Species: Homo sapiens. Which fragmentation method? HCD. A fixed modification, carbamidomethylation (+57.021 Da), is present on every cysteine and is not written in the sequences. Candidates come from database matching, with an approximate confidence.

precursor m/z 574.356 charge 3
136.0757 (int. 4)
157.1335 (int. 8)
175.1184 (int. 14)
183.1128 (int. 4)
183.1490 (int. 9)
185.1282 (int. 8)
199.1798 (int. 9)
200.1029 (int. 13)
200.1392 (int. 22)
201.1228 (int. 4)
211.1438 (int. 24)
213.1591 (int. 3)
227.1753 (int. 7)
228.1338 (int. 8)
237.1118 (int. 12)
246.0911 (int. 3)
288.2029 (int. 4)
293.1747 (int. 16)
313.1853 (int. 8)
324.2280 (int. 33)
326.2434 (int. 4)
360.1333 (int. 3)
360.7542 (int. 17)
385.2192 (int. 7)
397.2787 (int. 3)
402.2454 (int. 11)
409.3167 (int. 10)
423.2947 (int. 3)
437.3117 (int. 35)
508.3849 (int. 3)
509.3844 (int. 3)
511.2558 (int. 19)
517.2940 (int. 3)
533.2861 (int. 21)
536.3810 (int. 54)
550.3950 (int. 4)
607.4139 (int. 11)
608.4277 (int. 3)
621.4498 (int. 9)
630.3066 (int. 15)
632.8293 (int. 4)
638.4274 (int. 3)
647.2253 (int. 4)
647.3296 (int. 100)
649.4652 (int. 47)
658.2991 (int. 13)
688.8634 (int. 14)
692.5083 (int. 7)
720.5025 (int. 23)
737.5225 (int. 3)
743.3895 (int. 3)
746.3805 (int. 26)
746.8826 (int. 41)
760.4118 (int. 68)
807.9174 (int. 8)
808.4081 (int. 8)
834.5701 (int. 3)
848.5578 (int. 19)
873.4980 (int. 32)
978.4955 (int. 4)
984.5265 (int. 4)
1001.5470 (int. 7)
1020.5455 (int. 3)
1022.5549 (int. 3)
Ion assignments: 175.1184 [y1] | 288.2029 [y2] | 402.2454 [y3] | 533.2861 [y4] | 647.3296 [y5] | 760.4118 [y6] | 873.4980 [y7] | 1001.5470 [y8] | 211.1438 [b2] | 324.2280 [b3] | 437.3117 [b4] | 536.3810 [b5] | 649.4652 [b6] | 720.5025 [b7] | 848.5578 [b8] | 385.2192 [y3-NH3] | 630.3066 [y5-NH3] | 743.3895 [y6-NH3] | 984.5265 [y8-NH3] | 183.1490 [a2] | 409.3167 [a4] | 508.3849 [a5] | 692.5083 [a7] | 157.1335 [internal LA-CO] | 185.1282 [internal LA] | 199.1798 [internal LL-CO] | 200.1029 [internal AQ] | 200.1392 [internal IN-CO] | 213.1591 [internal LV] | 227.1753 [internal LL] | 228.1338 [internal IN] | 246.0911 [internal NM] | 313.1853 [internal LAQ] | 326.2434 [internal LLV] | 360.1333 [internal NMN] | 397.2787 [internal LVLA]
Plausible peptides:
#1 PLLLVLAQLINMNLR (very strong)
Mods: none | Calculated monoisotopic mass: 1720.0433 Da | Bond coverage: 13 of 14 | Protein: UDP-glucose:glycoprotein glucosyltransferase 1 (UGGT1, Q9NYU2) | Residues: 1005-1019 | Order taken from the database: P1-L2